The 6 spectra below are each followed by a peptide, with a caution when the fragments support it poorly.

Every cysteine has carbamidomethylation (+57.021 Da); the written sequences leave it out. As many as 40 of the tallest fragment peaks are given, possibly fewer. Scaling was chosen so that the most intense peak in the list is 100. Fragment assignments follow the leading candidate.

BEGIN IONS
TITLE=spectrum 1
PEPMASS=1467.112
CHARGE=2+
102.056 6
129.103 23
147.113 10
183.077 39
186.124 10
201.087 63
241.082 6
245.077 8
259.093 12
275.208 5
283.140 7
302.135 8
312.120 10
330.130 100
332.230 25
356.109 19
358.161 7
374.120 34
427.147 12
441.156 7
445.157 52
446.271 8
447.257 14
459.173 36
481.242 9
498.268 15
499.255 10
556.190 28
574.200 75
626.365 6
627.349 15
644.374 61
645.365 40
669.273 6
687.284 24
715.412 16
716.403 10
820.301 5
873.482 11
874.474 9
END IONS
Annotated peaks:
a1	102.056
y1-H2O	129.103
y1	147.113
b2-H2O	183.077
int(GK)	186.124
b2	201.087
int(EE-H2O)	241.082
int(ED)	245.077
int(EE)	259.093
y2	275.208
a3	302.135
b3-H2O	312.120
b3	330.130
y3	332.230
int(EED-H2O)	356.109
int(EDL)	358.161
int(EED)	374.120
int(AEED)	445.157
y4	446.271
b4	459.173
int(PTNGK)	498.268
b5-H2O	556.190
b5	574.200
y6-H2O	626.365
y6-NH3	627.349
y6	644.374
b6-H2O	669.273
b6	687.284
y7	715.412
y9	873.482
Match: [Acetyl]-SAEEDLIDYS[Phospho]DDELNNDSAAPTNGKK
Confidence: 40%
Lower-ranked matches: [Acetyl]-SAEEDLIDYSDDELNNDS[Phospho]AAPTNGKK, probability 30%; [Acetyl]-SAEEDLIDY[Phospho]SDDELNNDSAAPTNGKK, probability 20%
The peaks do not settle the modification site.

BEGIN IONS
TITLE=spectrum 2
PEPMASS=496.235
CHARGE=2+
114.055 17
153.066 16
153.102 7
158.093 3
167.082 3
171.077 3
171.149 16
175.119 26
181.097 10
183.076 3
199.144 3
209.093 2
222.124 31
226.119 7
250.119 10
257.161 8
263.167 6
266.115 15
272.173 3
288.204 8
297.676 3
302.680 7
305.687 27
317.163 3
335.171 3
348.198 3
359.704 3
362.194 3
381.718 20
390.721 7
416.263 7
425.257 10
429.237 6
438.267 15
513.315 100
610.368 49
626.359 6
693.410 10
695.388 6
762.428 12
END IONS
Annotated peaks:
b1	114.055
y1-NH3	158.093
y1	175.119
b2-H2O	183.076
int(PQ)	226.119
y4^2	257.161
y2	288.204
y5^2	305.687
y7-H3PO4^2	390.721
y3	416.263
y4	513.315
y5	610.368
y6-H3PO4	693.410
Match: [Acetyl]-AST[Phospho]PPQIR
Confidence: 90%
Lower-ranked matches: [Acetyl]-AS[Phospho]TPPQIR, probability 5%
The peaks do not settle the modification site.

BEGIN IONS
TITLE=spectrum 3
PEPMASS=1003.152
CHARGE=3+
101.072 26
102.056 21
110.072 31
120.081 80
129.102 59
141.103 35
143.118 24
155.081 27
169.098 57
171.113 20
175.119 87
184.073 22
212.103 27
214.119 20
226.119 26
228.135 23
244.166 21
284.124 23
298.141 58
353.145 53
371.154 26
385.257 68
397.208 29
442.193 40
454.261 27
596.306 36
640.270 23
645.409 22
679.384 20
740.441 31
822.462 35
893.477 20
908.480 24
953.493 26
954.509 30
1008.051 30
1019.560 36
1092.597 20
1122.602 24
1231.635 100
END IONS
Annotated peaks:
immonium Q	101.072
immonium E	102.056
immonium F	120.081
y1	175.119
b3-H2O	284.124
int(PAE)	298.141
b4-H3PO4	371.154
y3	385.257
int(DIPA)	397.208
b5-H3PO4	442.193
int(PAEVQA)	596.306
y5	645.409
y9	1019.560
y11	1231.635
Match: [Acetyl]-ASTS[Phospho]ATDIPAEVQAVNVPDGTTDFIPLR
Confidence: 30%
Lower-ranked matches: [Acetyl]-AS[Phospho]TSATDIPAEVQAVNVPDGTTDFIPLR, probability 30%; [Acetyl]-AST[Phospho]SATDIPAEVQAVNVPDGTTDFIPLR, probability 25%; other, probability 15%
The peaks do not settle the modification site.

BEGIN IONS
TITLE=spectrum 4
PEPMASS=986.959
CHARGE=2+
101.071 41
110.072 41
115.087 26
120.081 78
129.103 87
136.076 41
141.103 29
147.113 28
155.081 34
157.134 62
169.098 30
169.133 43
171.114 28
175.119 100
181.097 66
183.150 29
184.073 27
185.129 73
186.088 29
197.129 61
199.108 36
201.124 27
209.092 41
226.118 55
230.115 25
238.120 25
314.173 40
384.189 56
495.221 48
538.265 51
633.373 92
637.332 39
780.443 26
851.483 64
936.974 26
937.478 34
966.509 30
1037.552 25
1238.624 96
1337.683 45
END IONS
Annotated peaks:
immonium Q	101.071
immonium F	120.081
b2-H3PO4	155.081
y1	175.119
int(PTGQ)	384.189
b6-H3PO4	538.265
y5	633.373
b7-H3PO4	637.332
y6	780.443
y7	851.483
y8	966.509
y9	1037.552
y11	1238.624
y12	1337.683
Match: AT[Phospho]PTGQVSNADAFPTLFR
Confidence: 80%
Lower-ranked matches: ATPT[Phospho]GQVSNADAFPTLFR, probability 15%
The peaks do not settle the modification site.

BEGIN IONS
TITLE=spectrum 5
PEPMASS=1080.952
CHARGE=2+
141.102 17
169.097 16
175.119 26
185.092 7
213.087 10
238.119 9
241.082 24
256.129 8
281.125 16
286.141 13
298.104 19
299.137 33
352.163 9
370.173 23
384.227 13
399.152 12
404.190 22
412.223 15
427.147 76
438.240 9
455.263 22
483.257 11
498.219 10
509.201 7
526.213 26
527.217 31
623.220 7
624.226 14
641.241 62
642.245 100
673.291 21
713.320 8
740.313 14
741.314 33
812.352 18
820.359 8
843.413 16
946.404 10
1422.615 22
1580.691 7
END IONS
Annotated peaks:
a2	141.102
b2	169.097
y1	175.119
b3-H2O	238.119
b3	256.129
int(PSN-H2O)	281.125
int(PSN)	299.137
b4-H2O	352.163
b4	370.173
y3	404.190
int(PSNI)	412.223
a5	455.263
b5	483.257
y6	673.291
y7	820.359
y9-H3PO4	946.404
y13-H3PO4	1422.615
y15-H3PO4	1580.691
Match: APSNISAPMTFGS[Phospho]FPGDNDR
Confidence: 85%
Lower-ranked matches: APSNISAPMT[Phospho]FGSFPGDNDR, probability 10%
The peaks do not settle the modification site.

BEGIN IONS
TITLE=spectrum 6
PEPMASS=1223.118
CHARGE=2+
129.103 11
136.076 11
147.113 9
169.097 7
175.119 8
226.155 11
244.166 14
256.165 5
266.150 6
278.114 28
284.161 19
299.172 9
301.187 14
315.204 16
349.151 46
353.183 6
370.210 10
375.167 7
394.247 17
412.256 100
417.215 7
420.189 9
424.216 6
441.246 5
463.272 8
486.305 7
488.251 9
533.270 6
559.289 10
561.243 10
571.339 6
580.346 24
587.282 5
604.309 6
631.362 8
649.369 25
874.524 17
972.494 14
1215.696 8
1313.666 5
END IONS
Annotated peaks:
y1-H2O	129.103
immonium Y	136.076
y1	147.113
int(AP)	169.097
int(PK)	226.155
int(ALA)	256.165
int(PAP)	266.150
b2	278.114
int(NAL)	299.172
y3	315.204
b3	349.151
int(NALA)	370.210
y4-H2O	394.247
y4	412.256
b5	533.270
int(PKS[Phospho]PA)	561.243
y6	580.346
b6-NH3	587.282
b6	604.309
y7-H3PO4	649.369
y9-H3PO4	874.524
y9	972.494
y13-H3PO4	1215.696
y13	1313.666
Match: YNALAAESAAAVAQAAPKS[Phospho]PAPPAK
Confidence: 90%

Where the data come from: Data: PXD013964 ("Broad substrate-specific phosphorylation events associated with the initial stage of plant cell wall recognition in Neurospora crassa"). Organism of origin: Neurospora crassa. The proteins had been digested by trypsin. Data acquired on Q Exactive.